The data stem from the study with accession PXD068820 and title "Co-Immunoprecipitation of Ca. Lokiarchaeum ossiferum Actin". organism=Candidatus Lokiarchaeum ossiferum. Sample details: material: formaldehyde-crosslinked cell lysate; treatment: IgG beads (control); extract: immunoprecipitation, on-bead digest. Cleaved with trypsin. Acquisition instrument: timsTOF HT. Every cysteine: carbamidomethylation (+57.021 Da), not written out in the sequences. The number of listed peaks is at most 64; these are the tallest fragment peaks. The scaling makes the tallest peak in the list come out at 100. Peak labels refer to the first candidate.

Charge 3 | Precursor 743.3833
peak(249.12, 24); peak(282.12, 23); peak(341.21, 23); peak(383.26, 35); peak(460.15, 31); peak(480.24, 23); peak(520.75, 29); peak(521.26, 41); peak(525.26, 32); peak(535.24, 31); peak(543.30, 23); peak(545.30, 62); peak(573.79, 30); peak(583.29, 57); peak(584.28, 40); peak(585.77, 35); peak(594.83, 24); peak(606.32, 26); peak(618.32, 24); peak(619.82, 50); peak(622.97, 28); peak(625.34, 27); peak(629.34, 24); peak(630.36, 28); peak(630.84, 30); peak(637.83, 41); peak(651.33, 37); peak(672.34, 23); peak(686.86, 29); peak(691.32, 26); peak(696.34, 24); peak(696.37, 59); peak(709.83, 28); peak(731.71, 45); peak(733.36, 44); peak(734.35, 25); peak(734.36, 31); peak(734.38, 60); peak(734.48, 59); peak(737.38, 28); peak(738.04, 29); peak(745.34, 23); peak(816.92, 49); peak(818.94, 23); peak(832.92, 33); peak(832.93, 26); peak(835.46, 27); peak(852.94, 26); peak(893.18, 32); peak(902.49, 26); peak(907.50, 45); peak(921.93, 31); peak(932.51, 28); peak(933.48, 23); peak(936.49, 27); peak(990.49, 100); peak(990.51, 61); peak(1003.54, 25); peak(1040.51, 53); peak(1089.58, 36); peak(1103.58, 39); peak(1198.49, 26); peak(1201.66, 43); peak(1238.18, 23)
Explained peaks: 525.26 (y5), 733.36 (y7 +HA), 933.48 (y9 +SI), 990.49 (y10 +G), 1089.58 (y11 +V), 545.30 (y11(2+)), 594.83 (y12(2+) +V), 282.12 (b3 +HSG), 583.29 (b6 +STI), 696.37 (b7 +I), 1040.51 (b11), 520.75 (b11(2+)), 619.82 (b13(2+) +VV), 816.92 (b17(2+)), 737.38 (parent-H2O(3+))
Leading candidate: HSGSTIITGDAVVGSIHASGSFK
Reliability: 0.90
Alternative assignments: n/a
Modified residues: none; Formula: C96H154N28O33; Monoisotopic mass: 2227.1233 Da; Precursor error: +2.1 ppm; Bond coverage: 10 of 22; Source protein: Polymer-forming cytoskeletal protein (NEF87_004211, A0ABY6HZB1); Protein positions: 130-152; Residues the ladder does not order: H1-G3, S4-I6, T8-A11, S15-I16, S19-K23